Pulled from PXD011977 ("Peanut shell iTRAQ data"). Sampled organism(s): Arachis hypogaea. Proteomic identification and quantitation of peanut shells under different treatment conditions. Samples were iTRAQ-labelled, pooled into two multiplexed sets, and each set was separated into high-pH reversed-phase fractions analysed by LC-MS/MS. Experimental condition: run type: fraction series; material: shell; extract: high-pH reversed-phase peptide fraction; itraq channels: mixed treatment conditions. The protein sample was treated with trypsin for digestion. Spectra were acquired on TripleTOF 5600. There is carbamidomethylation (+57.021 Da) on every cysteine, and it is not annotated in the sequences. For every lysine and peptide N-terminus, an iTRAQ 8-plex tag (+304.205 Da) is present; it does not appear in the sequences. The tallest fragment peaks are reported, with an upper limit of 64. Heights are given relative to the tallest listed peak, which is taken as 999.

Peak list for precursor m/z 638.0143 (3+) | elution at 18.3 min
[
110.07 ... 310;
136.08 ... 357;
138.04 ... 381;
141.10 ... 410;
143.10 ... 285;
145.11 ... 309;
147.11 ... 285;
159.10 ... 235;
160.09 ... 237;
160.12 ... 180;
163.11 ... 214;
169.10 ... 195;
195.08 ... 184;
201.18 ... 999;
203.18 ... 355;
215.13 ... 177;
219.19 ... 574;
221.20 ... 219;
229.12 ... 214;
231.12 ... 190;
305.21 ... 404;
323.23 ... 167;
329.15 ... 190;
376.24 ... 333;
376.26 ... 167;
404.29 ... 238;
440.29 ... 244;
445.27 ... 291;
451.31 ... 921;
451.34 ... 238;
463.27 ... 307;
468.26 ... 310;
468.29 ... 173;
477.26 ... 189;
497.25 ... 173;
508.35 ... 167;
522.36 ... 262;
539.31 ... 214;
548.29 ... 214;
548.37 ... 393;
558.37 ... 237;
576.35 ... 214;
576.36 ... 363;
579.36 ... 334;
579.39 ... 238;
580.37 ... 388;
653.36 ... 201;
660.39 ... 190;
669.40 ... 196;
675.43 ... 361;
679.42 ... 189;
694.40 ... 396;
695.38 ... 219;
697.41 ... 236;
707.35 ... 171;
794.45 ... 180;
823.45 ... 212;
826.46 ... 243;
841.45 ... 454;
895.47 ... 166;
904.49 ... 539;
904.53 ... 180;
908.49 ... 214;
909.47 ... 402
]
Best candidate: ASLVNDVDDVEK (99%)
Theoretical neutral mass: 1911.0410 Da
Bonds covered: 9 of 11
Stretches of unproven order: S2-L3, N5-D6
Peak labels: 451.31: y1, 904.49: b6, 909.47: y5, 548.37: a3, 580.37: y2, 576.36: b3, 675.43: b4, 376.24: b1, 445.27: b2-18, 679.42: y3, 794.45: y4